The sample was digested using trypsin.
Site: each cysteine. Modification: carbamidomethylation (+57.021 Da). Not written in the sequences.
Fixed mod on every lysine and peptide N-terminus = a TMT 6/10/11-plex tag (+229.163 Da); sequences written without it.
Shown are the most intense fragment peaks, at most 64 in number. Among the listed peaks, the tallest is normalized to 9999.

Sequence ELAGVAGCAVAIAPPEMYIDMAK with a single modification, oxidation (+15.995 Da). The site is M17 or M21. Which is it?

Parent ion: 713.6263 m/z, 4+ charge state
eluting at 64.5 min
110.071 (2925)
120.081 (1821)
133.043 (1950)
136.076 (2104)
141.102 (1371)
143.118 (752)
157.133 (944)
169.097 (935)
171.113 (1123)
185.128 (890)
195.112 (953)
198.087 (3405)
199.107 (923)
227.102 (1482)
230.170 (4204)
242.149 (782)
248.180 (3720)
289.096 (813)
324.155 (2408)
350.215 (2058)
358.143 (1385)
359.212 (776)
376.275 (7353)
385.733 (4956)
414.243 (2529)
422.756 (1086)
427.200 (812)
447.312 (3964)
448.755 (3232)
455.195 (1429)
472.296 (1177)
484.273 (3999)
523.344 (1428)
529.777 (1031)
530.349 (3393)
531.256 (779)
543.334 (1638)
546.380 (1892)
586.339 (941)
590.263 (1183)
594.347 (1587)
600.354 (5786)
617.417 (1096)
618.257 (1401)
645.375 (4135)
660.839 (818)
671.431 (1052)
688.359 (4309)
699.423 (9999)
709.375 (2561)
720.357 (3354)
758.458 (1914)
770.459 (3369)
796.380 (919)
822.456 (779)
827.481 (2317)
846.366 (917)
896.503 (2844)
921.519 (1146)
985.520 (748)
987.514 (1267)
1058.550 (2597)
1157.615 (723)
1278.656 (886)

The ions y3 at 594.347, y5 at 822.456 and y6 at 985.520 fit M21 and not M17. The modification is assigned to M21: ELAGVAGCAVAIAPPEMYIDM[Oxidation]AK.

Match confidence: confident, 99%
Peak identities:
b5 699.42
y1 376.28
b4 600.35
y10-64(2+) 688.36
tag ion 230.17
y4-64 645.38
y2 447.31
y3-64 530.35
b6 770.46
y10(2+) 720.36
b9 1058.55
y4 709.38
int PPE 324.16
b7 827.48
immonium Y 136.08
immonium C(cam) 133.04
y5-64 758.46
b3 543.33
y3 594.35
int PPEM 455.20
int PPEMY 618.26
int PEM 358.14
b8 987.51
b2 472.30
y6-64 921.52
a5 671.43
y9-64 1278.66
int AGC 289.10
int LAG 242.15
y5 822.46
b1 359.21
y6 985.52
b10 1157.62